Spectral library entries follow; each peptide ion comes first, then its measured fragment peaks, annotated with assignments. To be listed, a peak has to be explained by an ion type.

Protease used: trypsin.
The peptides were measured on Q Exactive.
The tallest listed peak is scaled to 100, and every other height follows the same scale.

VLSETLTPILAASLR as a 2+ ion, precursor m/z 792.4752
```
	102.056 4 [immonium E]
	171.113 4 [internal-TP-CO]
	173.129 4 [internal-LS-CO]
	175.119 18 [y1]
	183.113 4 [internal-LS-H2O]
	183.149 5 [internal-PI-CO]
	185.165 35 [a2]
	187.144 9 [internal-TL-CO]
	197.129 5 [internal-TL-H2O]
	199.108 4 [internal-TP]
	201.124 8 [internal-LS]
	211.144 4 [internal-PI]
	213.160 25 [b2]
	215.139 14 [internal-TL]
	217.082 10 [internal-SE]
	282.181 7 [b3-H2O]
	298.176 3 [internal-TLT-H2O]
	300.120 11 [internal-SET-H2O]
	300.193 7 [b3]
	316.187 4 [internal-TLT]
	318.129 11 [internal-SET]
	411.224 5 [b4-H2O]
	431.214 6 [internal-LSET]
	446.274 6 [y4]
	512.273 8 [b5-H2O]
	517.311 7 [y5]
	530.282 5 [b5]
	630.393 5 [y6]
	677.390 4 [y13-H2O++]
	677.890 5 [y13-NH3++]
	840.531 100 [y8]
	941.580 51 [y9]
	1054.664 25 [y10]
	1155.714 20 [y11]
	1284.759 8 [y12]
	1371.790 24 [y13]
```
ID confidence: 99%

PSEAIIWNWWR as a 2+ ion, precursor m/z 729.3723
```
	102.055 6 [immonium E]
	157.097 31 [a2]
	157.134 3 [internal-AI-CO]
	159.092 8 [immonium W]
	167.082 22 [b2-H2O]
	175.119 24 [y1]
	185.092 40 [b2]
	185.128 4 [internal-AI]
	201.088 8 [internal-EA]
	217.082 7 [internal-SE]
	270.108 4 [internal-SEA-H2O]
	286.139 3 [a3]
	288.119 24 [internal-SEA]
	296.124 34 [b3-H2O]
	301.130 6 [internal-WN]
	314.135 40 [b3]
	314.171 4 [internal-EAI]
	344.171 6 [y2-NH3]
	357.177 8 [a4]
	361.199 10 [y2]
	367.162 8 [b4-H2O]
	385.172 93 [b4]
	401.205 5 [internal-SEAI]
	414.213 4 [internal-IWN]
	470.262 20 [a5]
	480.247 6 [b5-H2O]
	498.256 25 [b5]
	530.251 5 [y3-NH3]
	547.278 11 [y3]
	611.340 4 [b6]
	644.294 6 [y4-NH3]
	661.321 24 [y4]
	830.371 5 [y5-NH3]
	847.400 78 [y5]
	943.458 4 [y6-NH3]
	960.485 100 [y6]
	1073.569 46 [y7]
	1144.606 41 [y8]
	1255.642 3 [y9-H2O]
	1256.623 3 [y9-NH3]
	1273.651 29 [y9]
	1342.670 4 [y10-H2O]
	1360.682 44 [y10]
```
ID confidence: 99%

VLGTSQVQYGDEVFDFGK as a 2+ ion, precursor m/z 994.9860
```
	101.072 22 [immonium Q]
	120.081 29 [immonium F]
	129.103 27 [y1-H2O]
	130.087 13 [y1-NH3]
	136.076 21 [immonium Y]
	147.113 24 [y1]
	159.077 22 [internal-GT]
	185.165 93 [a2]
	186.124 14 [y2-H2O]
	204.135 62 [y2]
	213.160 65 [b2]
	216.098 53 [internal-SQ]
	228.134 25 [internal-QV]
	254.151 13 [internal-LGT-H2O]
	270.182 34 [b3]
	272.160 11 [internal-LGT]
	297.156 16 [internal-SQV-H2O]
	315.167 26 [internal-SQV]
	317.148 11 [internal-TSQ]
	351.203 97 [y3]
	353.222 12 [b4-H2O]
	371.233 21 [b4]
	374.169 17 [internal-GTSQ]
	401.166 11 [internal-GDEV]
	440.250 13 [b5-H2O]
	466.231 68 [y4]
	568.311 30 [b6-H2O]
	586.320 32 [b6]
	613.300 100 [y5]
	667.377 13 [b7-H2O]
	685.392 18 [b7]
	712.372 34 [y6]
	841.412 28 [y7]
	956.437 18 [y8]
	1013.459 100 [y9]
	1176.522 98 [y10]
	1286.574 20 [y11-H2O]
	1287.559 78 [y11-NH3]
	1304.583 54 [y11]
	1403.652 50 [y12]
	1514.691 12 [y13-NH3]
	1618.728 19 [y14]
```
ID confidence: 99%

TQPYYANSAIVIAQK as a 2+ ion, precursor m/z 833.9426
```
	101.072 18 [immonium Q]
	129.102 69 [y1-H2O]
	130.087 15 [y1-NH3]
	136.076 64 [immonium Y]
	147.113 38 [y1]
	212.103 30 [b2-H2O]
	230.114 100 [b2]
	257.161 13 [y2-H2O]
	258.145 18 [y2-NH3]
	275.171 19 [y2]
	327.169 12 [b3]
	346.209 51 [y3]
	424.187 44 [internal-PYY]
	459.295 38 [y4]
	495.224 20 [internal-PYYA]
	558.362 32 [y5]
	671.453 16 [y6]
	719.389 36 [y13++]
	742.483 13 [y7]
	829.519 22 [y8]
	943.565 29 [y9]
	1014.595 49 [y10]
	1177.661 55 [y11]
	1340.726 15 [y12]
	1437.775 42 [y13]
```
ID confidence: 99%

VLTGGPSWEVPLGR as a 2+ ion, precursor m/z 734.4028
```
	102.056 4 [immonium E]
	157.097 4 [internal-PS-CO]
	159.076 6 [internal-TG]
	159.092 10 [immonium W]
	169.134 3 [internal-VP-CO]
	175.119 16 [y1]
	185.093 6 [internal-PS]
	185.165 63 [a2]
	187.144 4 [internal-LT-CO]
	197.129 4 [internal-VP]
	213.160 42 [b2]
	215.139 10 [internal-LT]
	216.098 15 [internal-TGG]
	232.141 9 [y2]
	314.209 6 [b3]
	329.183 4 [internal-LTGG]
	410.241 4 [b5-H2O]
	425.252 8 [y4-NH3]
	442.278 100 [y4]
	520.781 17 [y9++]
	541.348 36 [y5]
	549.289 7 [y10++]
	619.323 5 [y12-H2O++]
	628.324 4 [y12++]
	670.391 45 [y6]
	856.471 27 [y7]
	909.450 5 [b9-H2O]
	943.501 16 [y8]
	1040.556 39 [y9]
	1097.575 19 [y10]
	1154.599 37 [y11]
	1255.647 46 [y12]
```
ID confidence: 98%